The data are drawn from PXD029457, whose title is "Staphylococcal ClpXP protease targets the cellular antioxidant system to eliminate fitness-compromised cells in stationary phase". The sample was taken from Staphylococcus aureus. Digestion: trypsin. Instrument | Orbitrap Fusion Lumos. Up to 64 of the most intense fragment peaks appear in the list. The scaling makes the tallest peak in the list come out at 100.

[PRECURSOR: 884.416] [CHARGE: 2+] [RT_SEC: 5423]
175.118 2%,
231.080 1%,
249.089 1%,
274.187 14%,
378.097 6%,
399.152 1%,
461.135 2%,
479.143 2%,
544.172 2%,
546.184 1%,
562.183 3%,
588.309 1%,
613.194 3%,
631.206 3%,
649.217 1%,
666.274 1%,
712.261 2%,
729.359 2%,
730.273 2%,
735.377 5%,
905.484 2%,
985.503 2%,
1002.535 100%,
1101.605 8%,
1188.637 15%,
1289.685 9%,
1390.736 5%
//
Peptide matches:
#1 DDM[+15.9949]TTSVPGIFAAGDVR, probability 0.99
Modifications: oxidation on M3
Chemical formula: C74H118N20O28S
Explained intensity: 92%
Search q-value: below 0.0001
From protein: Thioredoxin reductase (trxB, P66010)
Position in protein: 263-279
Precursor neutral mass: 1766.817 Da
Interpreted peaks: 175.12 y(1) +R | 274.19 y(2) +V | 588.31 y(6) | 735.38 y(7) +F | 905.48 y(9) +GI | 1002.54 y(10) +P | 1101.61 y(11) +V | 1188.64 y(12) +S | 1289.69 y(13) +T | 1390.74 y(14) +T | 378.10 b(3) +DDM[+15.9949] | 479.14 b(4) +T | 985.50 y(10)-NH3 | 461.14 b(4)-H2O | 562.18 b(5)-H2O | 649.22 b(6)-H2O | 231.08 internal-M[+15.9949]T-H2O | 249.09 internal-M[+15.9949]T